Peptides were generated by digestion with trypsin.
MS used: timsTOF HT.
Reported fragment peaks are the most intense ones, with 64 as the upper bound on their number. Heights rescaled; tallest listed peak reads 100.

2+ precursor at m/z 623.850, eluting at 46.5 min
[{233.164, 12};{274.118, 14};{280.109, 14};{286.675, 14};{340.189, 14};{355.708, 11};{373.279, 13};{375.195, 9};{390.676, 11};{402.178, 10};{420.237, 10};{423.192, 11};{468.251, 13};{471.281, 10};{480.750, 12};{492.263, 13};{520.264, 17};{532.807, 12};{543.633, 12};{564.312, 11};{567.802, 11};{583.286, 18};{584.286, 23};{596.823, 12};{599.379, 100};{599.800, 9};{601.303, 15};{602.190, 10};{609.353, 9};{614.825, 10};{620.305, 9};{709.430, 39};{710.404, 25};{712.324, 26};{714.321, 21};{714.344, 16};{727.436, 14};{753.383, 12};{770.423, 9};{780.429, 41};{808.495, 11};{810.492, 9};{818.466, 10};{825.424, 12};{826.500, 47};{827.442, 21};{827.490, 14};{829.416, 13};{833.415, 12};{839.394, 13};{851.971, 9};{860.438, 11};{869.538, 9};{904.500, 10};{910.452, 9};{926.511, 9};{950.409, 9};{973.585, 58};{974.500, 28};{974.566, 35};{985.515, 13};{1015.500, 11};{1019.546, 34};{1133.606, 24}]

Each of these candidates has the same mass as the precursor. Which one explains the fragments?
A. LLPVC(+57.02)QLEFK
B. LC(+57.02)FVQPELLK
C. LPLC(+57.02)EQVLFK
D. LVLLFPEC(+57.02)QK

It's B: LC(+57.02)FVQPELLK.

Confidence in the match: 99%
Annotation:
y5: 599.379
y8: 973.585
y7: 826.500
y6-H2O: 709.430
y6-NH3: 710.404
y9: 1133.606
b4: 520.264
b2: 274.118
internal-PEL: 340.189
y6: 727.436
y3: 373.279
a4: 492.263
y6-NH3++: 355.708
y7-H2O: 808.495